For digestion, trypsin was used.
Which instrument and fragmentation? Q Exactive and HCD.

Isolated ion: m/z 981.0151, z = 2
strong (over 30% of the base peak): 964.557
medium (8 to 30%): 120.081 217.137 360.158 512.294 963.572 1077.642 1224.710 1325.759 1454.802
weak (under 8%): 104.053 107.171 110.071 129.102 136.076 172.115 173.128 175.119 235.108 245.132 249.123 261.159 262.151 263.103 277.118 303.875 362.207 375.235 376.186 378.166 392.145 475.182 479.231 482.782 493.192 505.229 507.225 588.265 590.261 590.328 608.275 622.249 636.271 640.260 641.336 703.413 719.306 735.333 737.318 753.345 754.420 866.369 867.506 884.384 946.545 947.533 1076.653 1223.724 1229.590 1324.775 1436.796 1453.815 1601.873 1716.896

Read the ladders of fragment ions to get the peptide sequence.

With m/z 981.0151 and charge 2+, the precursor has a neutral mass of 1960.016 Da.

From the C-terminus, the y series, with water plus one proton (19.018) as its origin:
y1 175.119: +156.101 = R
y2 262.151: +87.032 = S
y3 375.235: +113.084 = L/I
y4 512.294: +137.059 = H
y5 641.336: +129.042 = maybe E
y6 754.420: +113.084 = L/I
y7 867.506: +113.086 = L/I
y8 964.557: +97.051 = P
y9 1077.642: +113.085 = L/I
y10 1224.710: +147.068 = F
y11 1325.759: +101.049 = T
y12 1454.802: +129.043 = E
y13 1601.873: +147.071 = F
y14 1716.896: +115.023 = D
MH+ exceeds the last y ion by 244.13, corresponding to a gap consistent with F + P, or L/I + M

b-ion ladder, read starting at the N-terminus, from a single proton (1.007):
b2 245.132: +244.125 = a gap consistent with F + P, or L/I + M
b3 360.158: +115.026 = D
b4 507.225: +147.067 = F
b5 636.271: +129.046 = E
b6 737.318: +101.047 = T
b7 884.384: +147.066 = F

Together the steps give [244.125 Da]DFETFLPLL[129.042 Da]HLSR, with each open stretch written as its mass. Each L may be isoleucine.

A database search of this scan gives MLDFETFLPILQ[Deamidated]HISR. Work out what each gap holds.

244.125 Da is ML, whose residues add up to 244.125.
129.042 Da is Q[Deamidated], whose residues add up to 129.043.
Its calculated mass is 1960.013 Da, and the precursor gives 1960.016.

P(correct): 0.99
Assignments: 104.053 -> immonium M, 110.071 -> immonium H, 120.081 -> immonium F, 175.119 -> y1, 217.137 -> a2, 235.108 -> int(DF-CO), 245.132 -> b2, 249.123 -> int(TF), 261.159 -> int(FL), 262.151 -> y2, 263.103 -> int(DF), 277.118 -> int(FE), 360.158 -> b3, 362.207 -> int(TFL), 375.235 -> y3, 376.186 -> int(LDF), 378.166 -> int(FET), 392.145 -> int(DFE), 479.231 -> a4, 482.782 -> y8²⁺, 493.192 -> int(DFET), 505.229 -> int(LDFE), 507.225 -> b4, 512.294 -> y4, 590.328 -> int(PILQ[Deamidated]H), 608.275 -> a5, 636.271 -> b5, 641.336 -> y5, 703.413 -> int(PILQ[Deamidated]HI), 719.306 -> b6-H2O, 737.318 -> b6, 754.420 -> y6, 866.369 -> b7-H2O, 867.506 -> y7, 884.384 -> b7, 946.545 -> y8-H2O, 947.533 -> y8-NH3, 964.557 -> y8, 1077.642 -> y9, 1224.710 -> y10, 1325.759 -> y11, 1436.796 -> y12-H2O, 1454.802 -> y12, 1601.873 -> y13, 1716.896 -> y14